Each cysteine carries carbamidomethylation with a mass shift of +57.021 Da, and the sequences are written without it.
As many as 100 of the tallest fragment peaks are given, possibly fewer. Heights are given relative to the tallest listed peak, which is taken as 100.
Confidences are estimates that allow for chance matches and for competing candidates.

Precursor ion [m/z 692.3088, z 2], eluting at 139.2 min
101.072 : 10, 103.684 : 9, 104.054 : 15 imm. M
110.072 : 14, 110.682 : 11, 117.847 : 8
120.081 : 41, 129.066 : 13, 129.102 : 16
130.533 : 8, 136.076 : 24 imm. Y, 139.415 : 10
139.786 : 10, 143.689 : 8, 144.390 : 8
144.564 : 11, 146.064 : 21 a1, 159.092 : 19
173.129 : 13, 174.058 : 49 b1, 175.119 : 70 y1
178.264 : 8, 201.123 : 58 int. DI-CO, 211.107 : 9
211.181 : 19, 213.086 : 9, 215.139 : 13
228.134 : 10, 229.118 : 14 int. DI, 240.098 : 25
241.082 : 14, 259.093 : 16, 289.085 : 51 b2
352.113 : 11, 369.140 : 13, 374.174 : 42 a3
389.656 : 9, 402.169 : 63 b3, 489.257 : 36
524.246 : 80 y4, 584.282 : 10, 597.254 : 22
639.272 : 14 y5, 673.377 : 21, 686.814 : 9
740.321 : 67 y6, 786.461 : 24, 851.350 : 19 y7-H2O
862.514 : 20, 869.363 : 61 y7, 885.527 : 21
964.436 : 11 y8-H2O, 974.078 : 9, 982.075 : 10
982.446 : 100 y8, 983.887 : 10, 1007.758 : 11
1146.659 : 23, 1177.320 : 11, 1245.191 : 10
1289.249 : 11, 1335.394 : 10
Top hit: [Acetyl]-MDILETDAYDR
Probability: 99%
Mods: acetylation on the N-terminus; Mass error: +0.5 ppm; Explained intensity: 55%; Bond coverage: 8 of 10; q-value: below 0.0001

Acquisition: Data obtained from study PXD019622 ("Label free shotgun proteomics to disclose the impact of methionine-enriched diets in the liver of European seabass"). Source organism: Dicentrarchus labrax. Conditions of this sample: material: liver; time: 85 days of feeding. Proteins were proteolysed with trypsin. MS/MS acquired on Q Exactive.